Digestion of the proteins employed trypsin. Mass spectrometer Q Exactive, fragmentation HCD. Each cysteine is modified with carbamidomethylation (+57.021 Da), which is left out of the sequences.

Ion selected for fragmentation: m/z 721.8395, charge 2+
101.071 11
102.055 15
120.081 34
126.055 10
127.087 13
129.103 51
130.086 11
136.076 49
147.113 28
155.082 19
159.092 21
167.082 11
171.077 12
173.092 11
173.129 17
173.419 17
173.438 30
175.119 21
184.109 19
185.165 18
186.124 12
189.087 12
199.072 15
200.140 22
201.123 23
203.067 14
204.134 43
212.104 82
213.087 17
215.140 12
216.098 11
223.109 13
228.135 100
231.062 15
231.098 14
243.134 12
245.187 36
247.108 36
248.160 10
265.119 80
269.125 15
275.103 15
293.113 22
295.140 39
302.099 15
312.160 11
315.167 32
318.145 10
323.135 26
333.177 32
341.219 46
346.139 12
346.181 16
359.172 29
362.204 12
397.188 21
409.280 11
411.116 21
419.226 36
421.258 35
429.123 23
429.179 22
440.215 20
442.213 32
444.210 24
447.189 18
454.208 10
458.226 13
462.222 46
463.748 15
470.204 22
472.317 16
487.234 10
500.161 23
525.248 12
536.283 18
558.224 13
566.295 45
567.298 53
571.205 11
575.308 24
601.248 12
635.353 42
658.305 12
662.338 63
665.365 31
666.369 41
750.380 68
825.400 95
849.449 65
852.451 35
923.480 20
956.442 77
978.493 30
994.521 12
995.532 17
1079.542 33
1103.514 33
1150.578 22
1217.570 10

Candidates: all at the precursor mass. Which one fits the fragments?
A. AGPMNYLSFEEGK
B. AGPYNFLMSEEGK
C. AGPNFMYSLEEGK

C
Matched b and y ions per candidate: 5 for A, 6 for B and 11 for C.

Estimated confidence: very strong
Ion assignments:
a(2)	101.071
imm(E)	102.055
imm(F)	120.081
y(1)-H2O	129.103
y(1)-NH3	130.086
imm(Y)	136.076
y(1)	147.113
y(2)-H2O	186.124
y(2)	204.134
int(GPN)	269.125
y(3)-H2O	315.167
b(4)-NH3	323.135
y(3)	333.177
int(PNF)	359.172
y(4)-H2O	444.210
y(4)	462.222
b(5)-NH3	470.204
b(5)	487.234
y(5)	575.308
b(6)-NH3	601.248
y(6)	662.338
y(7)	825.400
y(8)	956.442
y(9)	1103.514
y(10)	1217.570